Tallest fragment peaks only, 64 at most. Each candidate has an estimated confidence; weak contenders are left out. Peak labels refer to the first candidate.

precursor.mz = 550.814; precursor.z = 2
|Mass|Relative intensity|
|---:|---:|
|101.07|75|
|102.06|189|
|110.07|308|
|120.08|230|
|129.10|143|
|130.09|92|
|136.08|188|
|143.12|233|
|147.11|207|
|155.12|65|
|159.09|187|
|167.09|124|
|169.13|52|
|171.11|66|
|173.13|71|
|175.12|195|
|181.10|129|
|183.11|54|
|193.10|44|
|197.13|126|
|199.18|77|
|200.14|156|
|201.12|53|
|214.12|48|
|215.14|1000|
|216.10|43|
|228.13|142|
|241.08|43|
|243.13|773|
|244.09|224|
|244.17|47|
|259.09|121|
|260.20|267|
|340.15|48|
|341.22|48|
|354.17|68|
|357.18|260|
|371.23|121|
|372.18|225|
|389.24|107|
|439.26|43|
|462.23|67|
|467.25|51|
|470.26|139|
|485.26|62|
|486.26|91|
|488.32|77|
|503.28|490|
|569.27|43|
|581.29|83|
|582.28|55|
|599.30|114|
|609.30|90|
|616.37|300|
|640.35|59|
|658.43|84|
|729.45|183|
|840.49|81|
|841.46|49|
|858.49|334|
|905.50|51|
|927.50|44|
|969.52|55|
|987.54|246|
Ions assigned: y1 +K 147.11, y2 +L 260.20, y3 +E 389.24, y4 +N 503.28, y5 +I 616.37, y6 +L 729.45, y7 +E 858.49, y8 +E 987.54, b2 +IE 243.13, b3 +E 372.18, b4 +L 485.26, y1-H2O 129.10, y1-NH3 130.09, y3-H2O 371.23, y4-NH3 486.26, y7-NH3 841.46, y8-H2O 969.52, b3-H2O 354.17, b4-H2O 467.25, a2 215.14, int(IN-CO) 200.14, int(NE-CO) 216.10, int(IN) 228.13, int(EE-H2O) 241.08, int(NE) 244.09, int(EE) 259.09, int(LIN) 341.22, int(INE) 357.18, int(ELIN) 470.26, immonium E 102.06
Proposed peptides:
1) IEELINELK: 0.99
Matched intensity: 65% | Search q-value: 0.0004 | Neutral mass: 1099.613 Da

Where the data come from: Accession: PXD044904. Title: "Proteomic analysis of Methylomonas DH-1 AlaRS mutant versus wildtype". The material is from Methylomonas sp. Cleaved with trypsin. Fragmentation by HCD; spectra measured on Q Exactive Plus.